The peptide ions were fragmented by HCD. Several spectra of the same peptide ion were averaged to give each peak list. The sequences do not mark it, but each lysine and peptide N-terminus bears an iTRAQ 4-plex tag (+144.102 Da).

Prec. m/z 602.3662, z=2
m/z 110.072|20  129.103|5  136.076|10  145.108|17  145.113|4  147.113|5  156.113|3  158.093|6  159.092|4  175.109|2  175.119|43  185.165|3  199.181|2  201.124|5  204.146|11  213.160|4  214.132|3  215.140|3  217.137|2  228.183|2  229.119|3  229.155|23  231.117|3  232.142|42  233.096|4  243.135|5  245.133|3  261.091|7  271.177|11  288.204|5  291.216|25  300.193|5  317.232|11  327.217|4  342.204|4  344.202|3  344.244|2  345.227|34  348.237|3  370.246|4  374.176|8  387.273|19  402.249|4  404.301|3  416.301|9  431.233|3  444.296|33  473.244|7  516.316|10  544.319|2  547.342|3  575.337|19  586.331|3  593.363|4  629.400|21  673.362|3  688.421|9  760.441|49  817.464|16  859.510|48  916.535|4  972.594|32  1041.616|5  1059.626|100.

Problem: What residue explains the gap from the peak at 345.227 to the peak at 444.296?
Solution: The residue matching the gap of 99.069 is valine (V), residue mass 99.068.

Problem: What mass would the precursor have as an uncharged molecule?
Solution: Subtract 1.00728 from the m/z and multiply the result by 2: 1202.718 Da.

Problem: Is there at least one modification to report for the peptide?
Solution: No reportable modification.

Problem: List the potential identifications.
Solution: SIVMLEVLR, probability 99%

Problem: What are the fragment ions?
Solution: 175.119 y1, 288.204 y2, 387.273 y3, 516.316 y4, 629.400 y5, 760.441 y6, 859.510 y7, 972.594 y8, 232.142 b1, 345.227 b2, 444.296 b3, 575.337 b4, 688.421 b5, 817.464 b6, 916.535 b7, 158.093 y1-NH3, 271.177 y2-NH3, 370.246 y3-NH3, 327.217 b2-H2O, 204.146 a1, 317.232 a2, 416.301 a3, 547.342 a4, 593.363 precursor-H2O++, 185.165 int(IV-CO), 201.124 int(EV-CO), 213.160 int(IV), 215.140 int(LE-CO), 217.137 int(ML-CO), 229.119 int(EV), 231.117 int(VM), 243.135 int(LE), 245.133 int(ML), 342.204 int(LEV), 344.202 int(IVM), 374.176 int(MLE), 473.244 int(VMLE), 145.108 whole tag

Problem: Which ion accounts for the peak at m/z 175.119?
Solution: The identity of the m/z 175.119 peak is y1: the last residue (R), charge 1+.